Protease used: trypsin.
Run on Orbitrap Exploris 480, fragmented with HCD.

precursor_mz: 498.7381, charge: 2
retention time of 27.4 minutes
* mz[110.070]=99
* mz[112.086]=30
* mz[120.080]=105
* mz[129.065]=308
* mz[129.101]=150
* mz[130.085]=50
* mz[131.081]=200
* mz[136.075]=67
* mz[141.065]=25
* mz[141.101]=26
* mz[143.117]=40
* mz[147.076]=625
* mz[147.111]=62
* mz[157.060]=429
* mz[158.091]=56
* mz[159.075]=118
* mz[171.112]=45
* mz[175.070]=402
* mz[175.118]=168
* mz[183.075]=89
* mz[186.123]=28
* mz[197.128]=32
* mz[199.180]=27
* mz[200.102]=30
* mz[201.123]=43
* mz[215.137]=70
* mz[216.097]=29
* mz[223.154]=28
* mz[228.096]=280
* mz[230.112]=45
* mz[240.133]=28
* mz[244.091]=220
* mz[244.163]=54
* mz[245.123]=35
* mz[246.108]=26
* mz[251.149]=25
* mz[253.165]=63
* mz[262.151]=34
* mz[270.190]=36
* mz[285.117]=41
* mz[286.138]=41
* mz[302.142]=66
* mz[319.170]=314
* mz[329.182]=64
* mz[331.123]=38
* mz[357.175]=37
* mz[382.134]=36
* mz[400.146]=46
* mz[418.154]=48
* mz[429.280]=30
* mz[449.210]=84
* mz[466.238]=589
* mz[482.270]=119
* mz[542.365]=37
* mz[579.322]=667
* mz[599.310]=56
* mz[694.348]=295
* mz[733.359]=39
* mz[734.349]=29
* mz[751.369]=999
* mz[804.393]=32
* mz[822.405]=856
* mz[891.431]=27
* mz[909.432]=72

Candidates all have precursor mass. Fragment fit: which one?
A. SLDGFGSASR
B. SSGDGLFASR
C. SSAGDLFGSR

C. Ion types: b and y; matched: 4 for A, 5 for B and 12 for C.

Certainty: confident, 99%
Annotation:
* 112.086 = Imm-R-NH3
* 120.080 = Imm-F
* 129.065 = int. AG
* 131.081 = int. SA-CO
* 141.065 = int. SA-H2O
* 147.076 = a2
* 157.060 = b2-H2O
* 158.091 = y1-NH3
* 159.075 = int. SA
* 175.070 = b2
* 175.118 = y1
* 216.097 = int. SAG
* 228.096 = b3-H2O
* 244.091 = int. AGD
* 245.123 = y2-NH3
* 246.108 = b3
* 262.151 = y2
* 285.117 = b4-H2O
* 286.138 = int. GDL
* 302.142 = y3-NH3
* 319.170 = y3
* 331.123 = int. SAGD
* 357.175 = int. AGDL
* 400.146 = b5-H2O
* 418.154 = b5
* 449.210 = y4-NH3
* 466.238 = y4
* 579.322 = y5
* 694.348 = y6
* 733.359 = y7-H2O
* 734.349 = y7-NH3
* 751.369 = y7
* 804.393 = y8-H2O
* 822.405 = y8
* 891.431 = y9-H2O
* 909.432 = y9